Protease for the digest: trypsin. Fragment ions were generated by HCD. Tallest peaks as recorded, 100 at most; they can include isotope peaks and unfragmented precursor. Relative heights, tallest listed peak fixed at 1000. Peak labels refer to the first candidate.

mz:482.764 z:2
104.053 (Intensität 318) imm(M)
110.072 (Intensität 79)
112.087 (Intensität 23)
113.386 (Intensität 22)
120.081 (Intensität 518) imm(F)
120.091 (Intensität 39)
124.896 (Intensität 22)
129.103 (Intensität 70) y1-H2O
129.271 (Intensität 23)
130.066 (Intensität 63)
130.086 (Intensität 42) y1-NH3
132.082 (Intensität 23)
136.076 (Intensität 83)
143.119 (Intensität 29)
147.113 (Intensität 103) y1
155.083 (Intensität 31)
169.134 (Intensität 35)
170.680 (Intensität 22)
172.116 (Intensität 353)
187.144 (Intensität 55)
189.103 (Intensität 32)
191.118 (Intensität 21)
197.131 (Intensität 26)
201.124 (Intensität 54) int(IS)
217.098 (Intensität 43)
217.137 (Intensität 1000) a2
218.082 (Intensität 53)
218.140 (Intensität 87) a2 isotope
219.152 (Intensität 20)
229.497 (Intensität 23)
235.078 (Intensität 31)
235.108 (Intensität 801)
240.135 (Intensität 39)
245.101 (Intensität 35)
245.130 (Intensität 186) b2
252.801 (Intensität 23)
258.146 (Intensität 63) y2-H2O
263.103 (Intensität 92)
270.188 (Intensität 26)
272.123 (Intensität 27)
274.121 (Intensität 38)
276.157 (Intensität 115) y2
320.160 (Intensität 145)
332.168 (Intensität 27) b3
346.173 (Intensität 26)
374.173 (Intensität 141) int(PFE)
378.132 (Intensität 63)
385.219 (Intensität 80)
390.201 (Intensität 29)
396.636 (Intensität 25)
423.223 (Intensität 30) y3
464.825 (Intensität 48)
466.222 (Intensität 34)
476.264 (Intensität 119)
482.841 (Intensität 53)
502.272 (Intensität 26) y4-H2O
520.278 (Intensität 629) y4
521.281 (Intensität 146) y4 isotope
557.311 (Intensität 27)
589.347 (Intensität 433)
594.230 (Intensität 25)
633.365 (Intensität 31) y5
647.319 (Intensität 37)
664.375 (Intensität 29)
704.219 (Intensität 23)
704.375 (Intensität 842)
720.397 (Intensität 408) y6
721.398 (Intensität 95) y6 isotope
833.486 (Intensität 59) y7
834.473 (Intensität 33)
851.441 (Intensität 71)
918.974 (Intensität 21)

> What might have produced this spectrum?
MISLPFEK (almost certain)

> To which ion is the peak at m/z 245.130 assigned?
For m/z 245.130, the assignment is b2: the first 2 residues (MI), charge 1+.

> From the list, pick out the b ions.
b2 and b3.